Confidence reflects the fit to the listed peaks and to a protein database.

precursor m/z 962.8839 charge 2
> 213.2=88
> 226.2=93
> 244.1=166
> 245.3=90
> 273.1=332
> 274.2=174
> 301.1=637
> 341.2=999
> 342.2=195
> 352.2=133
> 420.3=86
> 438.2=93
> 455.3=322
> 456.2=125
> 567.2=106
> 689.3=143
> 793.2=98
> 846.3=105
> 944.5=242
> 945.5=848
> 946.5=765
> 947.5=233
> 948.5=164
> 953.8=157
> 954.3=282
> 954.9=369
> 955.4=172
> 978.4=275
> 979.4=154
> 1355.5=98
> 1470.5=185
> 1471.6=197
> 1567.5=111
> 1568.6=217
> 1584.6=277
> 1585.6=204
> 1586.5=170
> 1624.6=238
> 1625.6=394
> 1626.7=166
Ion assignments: y2-H2O 226.2, y2 244.1, a2 273.1, b2 301.1, y3 341.2, y4-NH3 438.2, y4 455.3, y4 isotope 456.2, b5 689.3, y7 846.3, prec-H2O^2+ 953.8, prec-NH3^2+ 954.9, b7 978.4, b7 isotope 979.4, b10 1355.5, b11 1470.5, b11 isotope 1471.6, b12-NH3 1567.5, b12 1584.6, b12 isotope 1585.6, y13 1624.6
Putative IDs:
- HYC[Carbamidomethyl]NNC[Carbamidomethyl]ETEFDNPPK	0.99
PTMs: carbamidomethylation on C3 and carbamidomethylation on C6; Theoretical neutral mass: 1923.7516 Da; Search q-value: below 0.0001; Protein match: Uncharacterized protein (Nmar_0689, A9A496); Position in protein: 48-62; Taxon: Nitrosopumilus maritimus; Neutral mass: 1923.753 Da

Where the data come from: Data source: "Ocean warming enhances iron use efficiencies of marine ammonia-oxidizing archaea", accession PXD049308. The sample material stems from Nitrosopumilus maritimus SCM1. Conditions of this sample: strain: SCM1; material: whole cells; medium: trace metal clean medium with 1 mM ammonia. The digestion used trypsin. Spectrometer: Orbitrap Fusion. Low-resolution MS/MS; allow 0.5 m/z on fragment masses.